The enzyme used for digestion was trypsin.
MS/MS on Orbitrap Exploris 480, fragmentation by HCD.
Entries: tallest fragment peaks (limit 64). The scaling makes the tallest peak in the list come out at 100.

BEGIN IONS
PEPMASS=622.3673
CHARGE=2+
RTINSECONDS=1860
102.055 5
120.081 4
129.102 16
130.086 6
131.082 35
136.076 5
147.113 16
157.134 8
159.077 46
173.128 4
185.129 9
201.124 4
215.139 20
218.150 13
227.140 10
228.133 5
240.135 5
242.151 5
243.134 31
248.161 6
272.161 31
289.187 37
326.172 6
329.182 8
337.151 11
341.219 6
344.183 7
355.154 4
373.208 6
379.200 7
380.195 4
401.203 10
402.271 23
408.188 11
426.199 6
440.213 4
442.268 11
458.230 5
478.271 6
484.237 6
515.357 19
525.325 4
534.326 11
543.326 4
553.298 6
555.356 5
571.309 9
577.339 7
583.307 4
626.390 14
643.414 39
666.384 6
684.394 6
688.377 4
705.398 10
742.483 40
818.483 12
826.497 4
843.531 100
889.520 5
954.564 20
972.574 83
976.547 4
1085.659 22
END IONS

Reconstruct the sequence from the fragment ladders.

Since the precursor at m/z 622.3673 has charge 2+, its neutral mass is 1242.720 Da.

y ladder as read from the C-terminus, with water plus a proton (19.018) as the base:
y1 147.113: +128.095 = K
y2 218.150: +71.037 = A
y3 289.187: +71.037 = A
y4 402.271: +113.084 = L/I
y5 515.357: +113.086 = L/I
y6 643.414: +128.057 = Q
y7 742.483: +99.069 = V
y8 843.531: +101.048 = T
y9 972.574: +129.043 = E
y10 1085.659: +113.085 = L/I
What is left from the last y ion to MH+: 158.07 = a gap that may be A + S, or G + T (this step gives no order)

From the N-terminus, the b series, with one proton (1.007) as its origin:
b2 159.077: +158.070 = a gap that may be A + S, or G + T (this step gives no order)
b3 272.161: +113.084 = L/I
b4 401.203: +129.042 = E

Result: (158.070 Da)LETVQLLAAK, incomplete where a mass is shown. L = Leu or Ile.

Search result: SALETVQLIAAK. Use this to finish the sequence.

- SA: calculated 158.069, observed 158.070
Whole peptide: calculated 1242.718 Da, measured 1242.720.

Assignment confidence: 0.99
Identified fragments: {"imm. E": 102.055, "y1-H2O+": 129.102, "y1-NH3+": 130.086, "a2+": 131.082, "y1+": 147.113, "int. AL-CO": 157.134, "b2+": 159.077, "int. AL": 185.129, "y2-NH3+": 201.124, "int. LE-CO": 215.139, "y2+": 218.150, "int. VQ": 228.133, "int. QL": 242.151, "int. LE": 243.134, "b3+": 272.161, "y3+": 289.187, "int. LET-H2O": 326.172, "int. TVQ": 329.182, "int. VQL": 341.219, "int. LET": 344.183, "a4+": 373.208, "b4+": 401.203, "y4+": 402.271, "int. TVQL": 442.268, "b5-H2O+": 484.237, "y5+": 515.357, "y10-H2O++": 534.326, "b6-H2O+": 583.307, "y6-NH3+": 626.390, "y6+": 643.414, "y7+": 742.483, "y8-NH3+": 826.497, "y8+": 843.531, "y9-H2O+": 954.564, "y9+": 972.574, "y10+": 1085.659}